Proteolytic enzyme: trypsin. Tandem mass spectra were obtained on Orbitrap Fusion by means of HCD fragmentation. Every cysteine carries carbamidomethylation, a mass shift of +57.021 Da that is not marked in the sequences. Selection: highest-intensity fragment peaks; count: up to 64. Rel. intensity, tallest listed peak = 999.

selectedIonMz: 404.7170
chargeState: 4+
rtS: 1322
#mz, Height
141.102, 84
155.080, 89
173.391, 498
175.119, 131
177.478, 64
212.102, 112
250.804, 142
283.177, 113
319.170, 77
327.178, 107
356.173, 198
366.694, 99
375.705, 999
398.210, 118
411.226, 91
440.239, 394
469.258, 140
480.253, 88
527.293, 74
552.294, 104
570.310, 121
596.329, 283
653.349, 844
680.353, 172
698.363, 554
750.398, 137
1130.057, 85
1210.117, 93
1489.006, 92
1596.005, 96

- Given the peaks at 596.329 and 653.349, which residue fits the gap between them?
  Peak-to-peak difference 57.020; matches glycine (G), residue mass 57.021.

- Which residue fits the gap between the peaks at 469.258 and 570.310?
  Difference 101.052, in line with threonine (T) (residue mass 101.048).

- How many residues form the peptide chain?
  16 residues long.

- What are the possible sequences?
  AFHITQPAPGGVGAHR (99%)

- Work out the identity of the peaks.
  internal PG = 155.080, y1 = 175.119, internal PGG = 212.102, y8^3 = 250.804, y7^2 = 327.178, b3 = 356.173, y8^2 = 375.705, b7^2 = 398.210, y9^2 = 411.226, y4 = 440.239, b4 = 469.258, b5-H2O = 552.294, b5 = 570.310, y6 = 596.329, y7 = 653.349, b6-H2O = 680.353, b6 = 698.363, y8 = 750.398

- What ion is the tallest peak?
  m/z 375.705 corresponds to y8^2, i.e. the last 8 residues (PGGVGAHR), charge 2+.

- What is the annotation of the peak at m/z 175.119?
  m/z 175.119 represents y1, namely the last residue (R), charge 1+.